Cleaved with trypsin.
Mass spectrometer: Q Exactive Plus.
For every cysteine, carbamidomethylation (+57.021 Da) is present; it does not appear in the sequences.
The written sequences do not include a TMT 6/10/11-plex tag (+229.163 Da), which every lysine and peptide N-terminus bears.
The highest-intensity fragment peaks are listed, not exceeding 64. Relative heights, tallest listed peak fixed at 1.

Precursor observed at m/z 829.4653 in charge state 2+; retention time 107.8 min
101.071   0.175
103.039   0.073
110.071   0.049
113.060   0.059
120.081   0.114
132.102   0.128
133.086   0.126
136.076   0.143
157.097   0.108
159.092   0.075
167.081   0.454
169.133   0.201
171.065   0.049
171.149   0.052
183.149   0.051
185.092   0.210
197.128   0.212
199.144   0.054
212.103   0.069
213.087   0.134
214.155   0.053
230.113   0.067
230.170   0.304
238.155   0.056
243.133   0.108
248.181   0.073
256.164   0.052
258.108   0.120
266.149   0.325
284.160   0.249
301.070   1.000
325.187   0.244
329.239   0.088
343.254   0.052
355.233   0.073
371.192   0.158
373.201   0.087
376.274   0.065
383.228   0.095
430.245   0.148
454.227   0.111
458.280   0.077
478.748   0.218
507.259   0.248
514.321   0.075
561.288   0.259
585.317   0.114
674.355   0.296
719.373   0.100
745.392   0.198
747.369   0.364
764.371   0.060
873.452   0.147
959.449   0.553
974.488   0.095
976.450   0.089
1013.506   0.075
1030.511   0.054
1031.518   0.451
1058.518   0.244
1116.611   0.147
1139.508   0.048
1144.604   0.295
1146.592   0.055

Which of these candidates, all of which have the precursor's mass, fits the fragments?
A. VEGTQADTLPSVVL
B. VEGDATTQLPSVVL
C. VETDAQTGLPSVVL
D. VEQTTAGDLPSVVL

C

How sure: 0.99
Interpreted peaks: {"101.071": "imm. Q", "132.102": "y1+", "230.170": "intact tag", "329.239": "b1+", "458.280": "b2+", "514.321": "y5+", "674.355": "b4+", "745.392": "b5+", "873.452": "b6+", "1013.506": "b8-H2O+", "1031.518": "b8+", "1116.611": "a9+", "1144.604": "b9+"}